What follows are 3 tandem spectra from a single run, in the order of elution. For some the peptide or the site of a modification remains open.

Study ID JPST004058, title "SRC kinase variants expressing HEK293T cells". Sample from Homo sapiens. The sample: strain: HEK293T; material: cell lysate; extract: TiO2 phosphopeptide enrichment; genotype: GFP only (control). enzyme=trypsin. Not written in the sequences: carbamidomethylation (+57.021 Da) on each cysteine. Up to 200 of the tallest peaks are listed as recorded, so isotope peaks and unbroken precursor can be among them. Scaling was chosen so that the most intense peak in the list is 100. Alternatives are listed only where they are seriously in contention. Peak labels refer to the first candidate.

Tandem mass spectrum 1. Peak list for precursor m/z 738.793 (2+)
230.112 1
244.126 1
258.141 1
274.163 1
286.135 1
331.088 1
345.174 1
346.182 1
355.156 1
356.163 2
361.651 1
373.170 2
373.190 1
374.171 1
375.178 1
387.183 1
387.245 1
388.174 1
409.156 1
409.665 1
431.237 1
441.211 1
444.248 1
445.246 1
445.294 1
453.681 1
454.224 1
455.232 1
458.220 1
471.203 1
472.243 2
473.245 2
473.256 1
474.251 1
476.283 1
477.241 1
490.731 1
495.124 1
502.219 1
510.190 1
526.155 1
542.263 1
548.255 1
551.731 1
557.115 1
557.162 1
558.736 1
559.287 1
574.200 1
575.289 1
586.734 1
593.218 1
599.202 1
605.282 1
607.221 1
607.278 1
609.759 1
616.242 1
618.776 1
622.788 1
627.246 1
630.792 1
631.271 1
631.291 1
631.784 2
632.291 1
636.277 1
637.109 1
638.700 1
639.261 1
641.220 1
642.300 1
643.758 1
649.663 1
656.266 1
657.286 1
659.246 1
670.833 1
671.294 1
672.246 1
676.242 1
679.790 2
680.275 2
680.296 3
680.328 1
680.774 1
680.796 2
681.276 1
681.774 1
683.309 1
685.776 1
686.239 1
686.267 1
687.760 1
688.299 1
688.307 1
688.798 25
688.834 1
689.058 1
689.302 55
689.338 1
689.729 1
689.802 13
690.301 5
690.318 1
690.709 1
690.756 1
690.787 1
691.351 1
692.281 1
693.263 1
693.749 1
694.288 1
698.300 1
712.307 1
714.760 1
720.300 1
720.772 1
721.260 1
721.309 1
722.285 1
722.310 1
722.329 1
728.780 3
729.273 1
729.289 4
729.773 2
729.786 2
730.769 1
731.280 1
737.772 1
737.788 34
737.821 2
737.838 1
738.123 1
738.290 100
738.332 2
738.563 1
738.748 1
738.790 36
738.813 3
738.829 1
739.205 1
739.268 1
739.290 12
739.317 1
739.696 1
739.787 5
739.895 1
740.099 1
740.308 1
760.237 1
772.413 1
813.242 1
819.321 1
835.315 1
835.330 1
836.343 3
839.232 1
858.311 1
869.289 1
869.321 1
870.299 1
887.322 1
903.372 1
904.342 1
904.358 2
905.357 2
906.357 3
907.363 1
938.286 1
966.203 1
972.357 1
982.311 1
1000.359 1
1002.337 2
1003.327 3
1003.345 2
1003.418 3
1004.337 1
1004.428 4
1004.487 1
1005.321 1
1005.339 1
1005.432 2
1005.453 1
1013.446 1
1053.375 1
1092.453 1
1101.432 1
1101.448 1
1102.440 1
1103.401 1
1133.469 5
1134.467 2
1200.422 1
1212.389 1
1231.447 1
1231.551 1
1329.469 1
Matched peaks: nothing assigned
Proposed peptide: not identified
Precursor neutral mass: 1475.571 Da

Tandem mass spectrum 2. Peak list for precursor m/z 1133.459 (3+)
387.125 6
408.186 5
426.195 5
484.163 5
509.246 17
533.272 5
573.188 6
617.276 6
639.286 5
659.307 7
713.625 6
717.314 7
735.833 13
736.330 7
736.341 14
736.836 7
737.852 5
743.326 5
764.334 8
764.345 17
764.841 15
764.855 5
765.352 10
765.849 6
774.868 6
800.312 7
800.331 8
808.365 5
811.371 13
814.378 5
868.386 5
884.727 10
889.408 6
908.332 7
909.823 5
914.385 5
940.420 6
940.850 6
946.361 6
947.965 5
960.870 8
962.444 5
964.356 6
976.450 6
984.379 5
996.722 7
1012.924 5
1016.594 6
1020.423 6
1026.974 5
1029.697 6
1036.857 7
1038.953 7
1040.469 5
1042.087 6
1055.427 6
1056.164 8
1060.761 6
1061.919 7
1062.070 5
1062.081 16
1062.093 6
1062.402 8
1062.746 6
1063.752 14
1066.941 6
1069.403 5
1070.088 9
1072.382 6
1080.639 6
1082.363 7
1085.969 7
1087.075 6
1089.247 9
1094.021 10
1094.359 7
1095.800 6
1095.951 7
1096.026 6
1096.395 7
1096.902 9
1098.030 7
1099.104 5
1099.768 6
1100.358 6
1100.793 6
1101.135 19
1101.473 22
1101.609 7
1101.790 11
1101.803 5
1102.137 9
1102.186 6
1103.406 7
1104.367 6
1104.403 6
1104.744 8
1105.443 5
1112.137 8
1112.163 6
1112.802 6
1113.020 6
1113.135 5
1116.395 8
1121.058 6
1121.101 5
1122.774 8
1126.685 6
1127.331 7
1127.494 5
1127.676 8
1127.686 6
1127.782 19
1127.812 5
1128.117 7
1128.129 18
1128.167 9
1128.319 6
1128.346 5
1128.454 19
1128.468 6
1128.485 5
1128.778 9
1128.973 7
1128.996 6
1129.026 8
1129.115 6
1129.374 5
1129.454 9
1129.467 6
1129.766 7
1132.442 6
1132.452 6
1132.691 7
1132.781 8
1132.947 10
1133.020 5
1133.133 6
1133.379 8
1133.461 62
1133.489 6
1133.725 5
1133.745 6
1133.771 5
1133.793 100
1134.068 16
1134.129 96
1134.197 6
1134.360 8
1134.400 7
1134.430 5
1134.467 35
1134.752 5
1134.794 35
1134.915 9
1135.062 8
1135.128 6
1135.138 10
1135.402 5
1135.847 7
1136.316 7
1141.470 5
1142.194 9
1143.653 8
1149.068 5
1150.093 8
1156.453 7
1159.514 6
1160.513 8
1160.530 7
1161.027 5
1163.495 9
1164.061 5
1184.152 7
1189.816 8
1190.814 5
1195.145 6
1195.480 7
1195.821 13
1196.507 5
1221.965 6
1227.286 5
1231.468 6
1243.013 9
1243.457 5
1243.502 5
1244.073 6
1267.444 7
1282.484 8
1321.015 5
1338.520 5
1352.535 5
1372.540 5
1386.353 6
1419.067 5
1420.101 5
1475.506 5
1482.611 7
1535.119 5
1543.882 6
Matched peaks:
509.246  y5
811.371  y8
735.833  y14++
764.345  y15++
1038.953  y20++
1159.514  y23++
1243.013  y24++
800.312  b7
1372.540  y26-H2O++
1100.793  precursor-H3PO4+++
1127.782  precursor-NH3+++
1133.461  precursor+++
736.330  y14++ M+1
736.341  y14++ M+1
736.836  y14++ M+2
764.841  y15++ M+1
1101.135  precursor-H3PO4+++ M+1
1101.473  precursor-H3PO4+++ M+2
1101.803  precursor-H3PO4+++ M+3
1128.117  precursor-NH3+++ M+1
Proposed peptide: GYSQSNYNS[+79.9663]PGSGQNYSGPPSSYQSSQGGYGR [tentative]; else GYSQSNY[+79.9663]NSPGSGQNYSGPPSSYQSSQGGYGR [doubtful]; else GY[+79.9663]SQSNYNSPGSGQNYSGPPSSYQSSQGGYGR [doubtful]
The fragments leave the site open.
Precursor neutral mass: 3397.355 Da

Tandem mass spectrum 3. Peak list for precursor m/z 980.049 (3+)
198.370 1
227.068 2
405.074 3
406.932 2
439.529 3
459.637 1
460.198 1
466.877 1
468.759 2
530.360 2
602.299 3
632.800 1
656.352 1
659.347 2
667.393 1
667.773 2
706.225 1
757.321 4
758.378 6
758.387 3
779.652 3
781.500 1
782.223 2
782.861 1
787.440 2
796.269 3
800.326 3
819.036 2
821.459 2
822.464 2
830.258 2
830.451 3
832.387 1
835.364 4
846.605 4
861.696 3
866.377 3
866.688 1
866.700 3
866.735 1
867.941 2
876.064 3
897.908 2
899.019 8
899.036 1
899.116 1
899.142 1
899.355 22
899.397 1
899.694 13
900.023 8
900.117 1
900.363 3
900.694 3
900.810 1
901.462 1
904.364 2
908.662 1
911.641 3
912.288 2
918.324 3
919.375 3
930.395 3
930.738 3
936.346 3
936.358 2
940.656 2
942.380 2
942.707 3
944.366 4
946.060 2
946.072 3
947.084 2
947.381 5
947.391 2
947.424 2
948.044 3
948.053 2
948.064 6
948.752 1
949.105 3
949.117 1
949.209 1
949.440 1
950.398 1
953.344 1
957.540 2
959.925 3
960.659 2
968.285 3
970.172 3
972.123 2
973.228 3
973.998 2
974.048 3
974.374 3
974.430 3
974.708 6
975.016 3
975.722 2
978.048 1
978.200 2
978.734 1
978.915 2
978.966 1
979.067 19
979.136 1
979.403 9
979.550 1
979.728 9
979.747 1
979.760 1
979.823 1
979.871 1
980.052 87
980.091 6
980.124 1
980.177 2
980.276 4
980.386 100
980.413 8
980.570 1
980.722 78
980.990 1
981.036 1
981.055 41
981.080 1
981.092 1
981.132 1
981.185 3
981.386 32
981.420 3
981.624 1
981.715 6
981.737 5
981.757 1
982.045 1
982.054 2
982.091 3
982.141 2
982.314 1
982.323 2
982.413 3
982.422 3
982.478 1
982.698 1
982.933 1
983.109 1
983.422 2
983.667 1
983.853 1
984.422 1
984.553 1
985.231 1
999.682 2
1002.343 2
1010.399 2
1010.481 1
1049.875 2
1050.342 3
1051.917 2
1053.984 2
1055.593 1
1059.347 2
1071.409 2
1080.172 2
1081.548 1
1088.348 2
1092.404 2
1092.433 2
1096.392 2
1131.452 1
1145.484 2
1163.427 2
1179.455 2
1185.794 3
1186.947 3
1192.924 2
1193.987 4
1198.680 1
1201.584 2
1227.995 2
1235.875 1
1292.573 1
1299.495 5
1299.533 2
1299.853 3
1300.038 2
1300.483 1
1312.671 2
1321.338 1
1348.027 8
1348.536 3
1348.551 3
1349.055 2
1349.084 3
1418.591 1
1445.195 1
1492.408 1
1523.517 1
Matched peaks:
667.393  y5
821.459  y7
602.299  y10++
950.398  y16++
1299.495  y22++
1348.027  y23++
899.019  y23+++
757.321  b7
1059.347  b18++
1192.924  b21++
227.068  b2-NH3
1050.342  b18-H2O++
947.391  precursor-H3PO4+++
974.048  precursor-H2O+++
980.052  precursor+++
822.464  y7 M+1
974.374  precursor-H2O+++ M+1
974.708  precursor-H2O+++ M+2
1348.536  y23++ M+1
Proposed peptide: DQPPFGDS[+79.9663]DDS[+79.9663]VEADKSS[+79.9663]PGIHLER [doubtful]; else DQPPFGDS[+79.9663]DDSVEADKS[+79.9663]S[+79.9663]PGIHLER [doubtful]; else DQPPFGDS[+79.9663]DDS[+79.9663]VEADKS[+79.9663]SPGIHLER [doubtful]; else DQPPFGDSDDS[+79.9663]VEADKS[+79.9663]S[+79.9663]PGIHLER [doubtful]
The fragments leave the site open.
Precursor neutral mass: 2937.125 Da